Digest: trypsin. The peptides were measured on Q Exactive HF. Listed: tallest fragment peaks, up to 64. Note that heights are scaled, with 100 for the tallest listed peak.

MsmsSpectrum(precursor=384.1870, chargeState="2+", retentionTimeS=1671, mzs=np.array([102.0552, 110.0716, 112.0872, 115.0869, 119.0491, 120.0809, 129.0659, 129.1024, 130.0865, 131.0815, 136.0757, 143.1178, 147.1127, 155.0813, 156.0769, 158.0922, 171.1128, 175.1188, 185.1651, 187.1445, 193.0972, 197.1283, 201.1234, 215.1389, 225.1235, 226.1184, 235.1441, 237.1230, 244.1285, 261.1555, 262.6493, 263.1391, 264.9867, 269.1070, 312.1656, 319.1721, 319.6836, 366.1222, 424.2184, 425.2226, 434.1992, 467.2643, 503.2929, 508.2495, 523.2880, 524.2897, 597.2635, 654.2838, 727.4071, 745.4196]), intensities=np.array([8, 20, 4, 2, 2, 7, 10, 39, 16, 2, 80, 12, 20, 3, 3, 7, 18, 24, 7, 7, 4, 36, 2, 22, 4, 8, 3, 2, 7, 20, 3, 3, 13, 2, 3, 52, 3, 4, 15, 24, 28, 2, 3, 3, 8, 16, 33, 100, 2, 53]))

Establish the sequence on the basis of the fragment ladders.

Precursor m/z 384.1870, charge 2+, neutral mass 766.359 Da.

y series, read from the C-terminus, starting from water plus a proton (19.018):
y1 175.1188: +156.1010 = R
y3 319.1721: +144.0533 = a gap that could be G + S
y4 434.1992: +115.0271 = D
y5 597.2635: +163.0643 = Y
y6 654.2838: +57.0203 = G
The whole peptide (MH+) lies 113.08 above the last y ion, matching L/I

What the steps support is LGYD[144.0533]R; they leave the rest open. L stands for leucine or isoleucine, which have the same mass.

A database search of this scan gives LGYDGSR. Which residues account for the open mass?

144.0533: GS, 144.053 by calculation
Peptide mass: 766.361 Da (calculated).

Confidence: firm
Fragment matches: y(6) = 654.2838, immonium Y = 136.0757, y(3) = 319.1721, y(5) = 597.2635, y(4) = 434.1992, y(1) = 175.1188, b(2) = 171.1128, a(2) = 143.1178, y(1)-NH3 = 158.0922, immonium R-NH3 = 112.0872